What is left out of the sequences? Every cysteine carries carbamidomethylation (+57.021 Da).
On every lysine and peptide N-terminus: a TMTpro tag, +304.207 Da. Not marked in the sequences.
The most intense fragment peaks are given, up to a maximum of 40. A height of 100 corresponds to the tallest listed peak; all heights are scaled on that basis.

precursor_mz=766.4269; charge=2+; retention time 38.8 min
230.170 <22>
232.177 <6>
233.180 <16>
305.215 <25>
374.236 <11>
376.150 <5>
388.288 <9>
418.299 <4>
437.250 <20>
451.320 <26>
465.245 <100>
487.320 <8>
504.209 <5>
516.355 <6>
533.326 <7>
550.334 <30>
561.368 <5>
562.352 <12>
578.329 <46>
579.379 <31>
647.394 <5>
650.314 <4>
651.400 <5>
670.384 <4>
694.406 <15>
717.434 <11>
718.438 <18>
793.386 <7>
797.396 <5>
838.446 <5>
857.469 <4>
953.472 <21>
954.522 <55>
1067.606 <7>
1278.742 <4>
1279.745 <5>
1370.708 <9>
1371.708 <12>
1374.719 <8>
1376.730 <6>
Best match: CLPYDQK
Match confidence: 0.60
Could also be: CIPYDQK (0.40)
The sequence fits with Ile and with Leu.
Fragment ions for the first candidate:
305.215	intact tag
376.150	PYD internal
437.250	a1
451.320	y1
465.245	b1
504.209	PYDQ internal
550.334	a2
561.368	y2-H2O
562.352	y2-NH3
578.329	b2
579.379	y2
694.406	y3
838.446	b4
857.469	y4
953.472	b5
954.522	y5
1067.606	y6

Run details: The sample was taken from Rattus norvegicus. Experimental condition: material: whole brain. For digestion, trypsin was used. The instrument in this experiment was Orbitrap Fusion; ions were fragmented by HCD.